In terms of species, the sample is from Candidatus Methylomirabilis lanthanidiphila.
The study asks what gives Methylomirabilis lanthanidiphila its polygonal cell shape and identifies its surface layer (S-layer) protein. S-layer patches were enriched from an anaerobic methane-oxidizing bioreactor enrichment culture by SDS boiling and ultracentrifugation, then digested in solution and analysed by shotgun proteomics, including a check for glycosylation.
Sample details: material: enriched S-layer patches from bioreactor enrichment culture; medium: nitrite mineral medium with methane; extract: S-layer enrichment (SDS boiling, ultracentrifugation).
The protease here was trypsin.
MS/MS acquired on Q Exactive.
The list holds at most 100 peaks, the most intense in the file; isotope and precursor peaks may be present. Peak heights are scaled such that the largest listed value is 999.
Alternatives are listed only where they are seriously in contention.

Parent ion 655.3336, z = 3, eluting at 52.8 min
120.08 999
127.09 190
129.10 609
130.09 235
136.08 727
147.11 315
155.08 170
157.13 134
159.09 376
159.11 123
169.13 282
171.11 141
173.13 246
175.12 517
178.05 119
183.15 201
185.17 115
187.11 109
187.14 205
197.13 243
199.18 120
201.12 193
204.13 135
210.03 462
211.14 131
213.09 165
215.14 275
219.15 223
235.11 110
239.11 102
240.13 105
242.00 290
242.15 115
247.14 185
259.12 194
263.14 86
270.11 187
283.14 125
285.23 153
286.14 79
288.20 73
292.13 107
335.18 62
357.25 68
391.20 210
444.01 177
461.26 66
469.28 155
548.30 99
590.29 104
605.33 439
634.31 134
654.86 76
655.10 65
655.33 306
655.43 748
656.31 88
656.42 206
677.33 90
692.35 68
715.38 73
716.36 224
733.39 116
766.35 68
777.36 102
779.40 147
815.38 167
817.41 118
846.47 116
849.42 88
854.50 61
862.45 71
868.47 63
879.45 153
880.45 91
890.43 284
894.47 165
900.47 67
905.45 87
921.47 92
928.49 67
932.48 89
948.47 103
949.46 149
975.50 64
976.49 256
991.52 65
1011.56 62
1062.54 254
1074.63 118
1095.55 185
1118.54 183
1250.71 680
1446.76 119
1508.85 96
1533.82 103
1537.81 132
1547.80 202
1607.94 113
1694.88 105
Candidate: GPDFTAEALHRTFVSMGK (prob. 90%)
Modifications: none
Explained intensity: 17%
Backbone bonds with an ion: 8 of 17
Protein match: Nitric-oxide reductase (MELA_02434, A0A564ZL33)
Organism: Candidatus Methylomirabilis
Neutral mass: 1962.979 Da
Annotation: 147.11 y1 | 204.13 y2 | 335.18 y3 | 1062.54 y9 | 1446.76 y13 | 1547.80 y14 | 1694.88 y15 | 905.45 y16 2+ | 155.08 b2 | 270.11 b3 | 129.10 y1-H2O | 130.09 y1-NH3 | 187.11 y2-NH3 | 127.09 a2 | 655.33 p 3+